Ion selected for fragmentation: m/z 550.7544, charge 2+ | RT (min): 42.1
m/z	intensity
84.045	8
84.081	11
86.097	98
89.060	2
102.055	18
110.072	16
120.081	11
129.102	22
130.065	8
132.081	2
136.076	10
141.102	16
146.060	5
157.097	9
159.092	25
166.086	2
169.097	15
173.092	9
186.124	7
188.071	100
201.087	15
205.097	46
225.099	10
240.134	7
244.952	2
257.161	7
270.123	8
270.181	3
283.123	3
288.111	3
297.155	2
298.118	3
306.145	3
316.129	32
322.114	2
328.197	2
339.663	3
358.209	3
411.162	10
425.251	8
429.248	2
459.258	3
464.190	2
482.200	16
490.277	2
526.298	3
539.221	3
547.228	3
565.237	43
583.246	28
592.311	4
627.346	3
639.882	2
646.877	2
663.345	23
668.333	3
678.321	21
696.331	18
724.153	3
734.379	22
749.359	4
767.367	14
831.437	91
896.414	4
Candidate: HSDAATIAEW
Estimated confidence: firm
Modified residues: none
Chemical formula: C48H69N13O17
Cleavages seen: 7 of 9
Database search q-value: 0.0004
Protein: Spectrin beta chain, non-erythrocytic 1 (SPTBN1, Q01082)
Location: 1770-1779
Precursor neutral mass: 1099.494 Da
Explained peaks:
86.10: immonium L/I
205.10: y1
565.24: b6-18
316.13: y2-18
583.25: b6
159.09: immonium W
678.32: b7-18
696.33: b7
102.06: immonium E
482.20: b5
110.07: immonium H
201.09: internal AE
767.37: b8
411.16: b4
225.10: b2
173.09: internal AT
84.05: immonium E-18
749.36: b8-18
896.41: b9
283.12: b6-18^2+
339.66: b7-18^2+
668.33: a7
464.19: b5-18
322.11: b3-18
Probable co-eluting peptide: VGLPAAGKTTW/2 at m/z 550.81, with b2 157.10, b3 270.18, y2 306.15, y5 592.31, y6 663.35, y7 734.38, y8 831.44

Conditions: In terms of species, the sample is from Homo sapiens. Recorded for this sample: material: ovarian tumor tissue; clinical group: high-grade serous ovarian carcinoma; extract: MHC class I immunoprecipitated peptides (W6/32). Data were acquired on peptides that had not been treated with a protease. Analysis was carried out on Q Exactive HF.